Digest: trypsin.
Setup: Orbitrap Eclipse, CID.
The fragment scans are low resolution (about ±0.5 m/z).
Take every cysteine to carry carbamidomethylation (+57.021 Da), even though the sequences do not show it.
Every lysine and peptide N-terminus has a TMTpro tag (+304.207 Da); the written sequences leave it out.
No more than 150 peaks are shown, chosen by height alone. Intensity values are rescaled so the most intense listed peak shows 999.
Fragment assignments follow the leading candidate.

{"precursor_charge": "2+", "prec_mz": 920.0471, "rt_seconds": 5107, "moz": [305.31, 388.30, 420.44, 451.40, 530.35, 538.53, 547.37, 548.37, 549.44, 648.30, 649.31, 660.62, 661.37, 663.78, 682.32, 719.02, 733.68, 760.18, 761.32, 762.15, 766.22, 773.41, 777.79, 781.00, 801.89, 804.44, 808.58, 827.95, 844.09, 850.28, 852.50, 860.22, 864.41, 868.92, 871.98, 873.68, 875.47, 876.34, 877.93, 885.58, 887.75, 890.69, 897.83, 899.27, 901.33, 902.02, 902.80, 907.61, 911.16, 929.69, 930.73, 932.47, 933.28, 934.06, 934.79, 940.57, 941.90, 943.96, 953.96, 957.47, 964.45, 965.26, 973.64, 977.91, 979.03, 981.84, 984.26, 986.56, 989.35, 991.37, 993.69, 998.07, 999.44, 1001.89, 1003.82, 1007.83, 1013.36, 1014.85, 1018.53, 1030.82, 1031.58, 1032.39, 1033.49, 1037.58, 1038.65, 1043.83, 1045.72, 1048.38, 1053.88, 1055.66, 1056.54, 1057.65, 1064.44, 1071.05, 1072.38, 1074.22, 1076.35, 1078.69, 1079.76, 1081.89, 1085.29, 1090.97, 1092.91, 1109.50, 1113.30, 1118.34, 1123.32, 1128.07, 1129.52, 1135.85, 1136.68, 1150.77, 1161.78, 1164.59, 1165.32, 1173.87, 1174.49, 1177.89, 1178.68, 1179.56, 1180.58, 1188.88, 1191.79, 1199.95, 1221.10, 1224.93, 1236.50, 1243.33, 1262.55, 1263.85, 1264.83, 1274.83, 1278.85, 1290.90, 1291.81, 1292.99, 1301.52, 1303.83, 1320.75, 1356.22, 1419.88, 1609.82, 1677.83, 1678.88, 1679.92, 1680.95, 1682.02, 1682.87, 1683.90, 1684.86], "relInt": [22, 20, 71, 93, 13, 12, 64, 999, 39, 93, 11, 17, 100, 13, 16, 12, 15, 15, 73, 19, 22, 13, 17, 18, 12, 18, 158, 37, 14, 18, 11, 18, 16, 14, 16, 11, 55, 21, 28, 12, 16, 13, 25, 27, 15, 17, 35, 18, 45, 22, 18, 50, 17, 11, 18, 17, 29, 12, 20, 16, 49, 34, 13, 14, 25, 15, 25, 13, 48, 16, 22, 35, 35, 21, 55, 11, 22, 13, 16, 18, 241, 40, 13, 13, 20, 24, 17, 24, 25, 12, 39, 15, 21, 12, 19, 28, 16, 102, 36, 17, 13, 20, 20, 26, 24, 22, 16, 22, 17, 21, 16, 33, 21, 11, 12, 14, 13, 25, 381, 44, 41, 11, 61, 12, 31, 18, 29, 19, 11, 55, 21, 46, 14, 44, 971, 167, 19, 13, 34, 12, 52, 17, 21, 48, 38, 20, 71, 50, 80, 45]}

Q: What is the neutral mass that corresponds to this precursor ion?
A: 1838.080 Da, obtained as 2 × (m/z − 1.00728).

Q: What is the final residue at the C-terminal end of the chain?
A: That is lysine (K).

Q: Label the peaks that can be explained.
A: 451.40 (y1), 548.37 (y2), 808.58 (y4), 1078.69 (y7), 1191.79 (y8), 1320.75 (y9), 1419.88 (y10), 648.30 (b3), 761.32 (b4), 875.47 (b5), 932.47 (b6), 1031.58 (b7), 1178.68 (b8), 1291.81 (b9), 661.37 (y3 or y9^2), 911.16 (precursor-H2O^2), 549.44 (y2 M+1), 649.31 (b3 M+1), 762.15 (b4 M+1), 876.34 (b5 M+1), 933.28 (b6 M+1), 1032.39 (b7 M+1), 1079.76 (y7 M+1), 1179.56 (b8 M+1), 1292.99 (b9 M+1)

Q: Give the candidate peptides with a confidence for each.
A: DVEINGVFIPK
Certainty: near certain
Close rivals: none

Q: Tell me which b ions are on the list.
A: b3, b4, b5, b6, b7, b8 and b9.